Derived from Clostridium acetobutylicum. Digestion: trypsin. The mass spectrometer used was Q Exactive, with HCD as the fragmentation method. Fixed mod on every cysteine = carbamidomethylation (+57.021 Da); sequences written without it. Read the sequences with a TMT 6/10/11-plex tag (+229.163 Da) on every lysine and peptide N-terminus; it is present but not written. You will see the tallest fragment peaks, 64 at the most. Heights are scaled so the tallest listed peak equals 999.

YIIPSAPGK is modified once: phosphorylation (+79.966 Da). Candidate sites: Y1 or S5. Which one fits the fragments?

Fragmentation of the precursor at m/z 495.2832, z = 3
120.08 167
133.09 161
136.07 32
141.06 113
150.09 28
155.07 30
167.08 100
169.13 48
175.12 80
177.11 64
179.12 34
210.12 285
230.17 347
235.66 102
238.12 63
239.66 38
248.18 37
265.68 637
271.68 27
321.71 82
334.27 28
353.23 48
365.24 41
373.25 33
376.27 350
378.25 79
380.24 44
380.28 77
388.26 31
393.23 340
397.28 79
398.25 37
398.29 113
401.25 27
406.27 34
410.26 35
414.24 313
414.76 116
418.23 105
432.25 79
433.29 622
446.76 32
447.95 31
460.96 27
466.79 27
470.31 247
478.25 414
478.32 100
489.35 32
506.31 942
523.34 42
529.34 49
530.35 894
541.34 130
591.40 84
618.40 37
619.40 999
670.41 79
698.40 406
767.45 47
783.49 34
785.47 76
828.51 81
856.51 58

YIIPS(ph)APGK, with S5 as the site. The modification must be on S5, not on Y1, to fit b1 at 393.23 and b3 at 619.40.

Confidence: 99%
Peak identities: b3 (619.40), b2 (506.31), y3 (530.35), y3++ (265.68), y2 (433.29), y1 (376.27), intact tag (230.17), b1 (393.23), a2 (478.32), a3 (591.40), y5-H3PO4 (670.41), b5-H3PO4 (785.47), b6-H3PO4 (856.51), y6-H3PO4 (767.45), a1 (365.24), Imm-Y (136.07)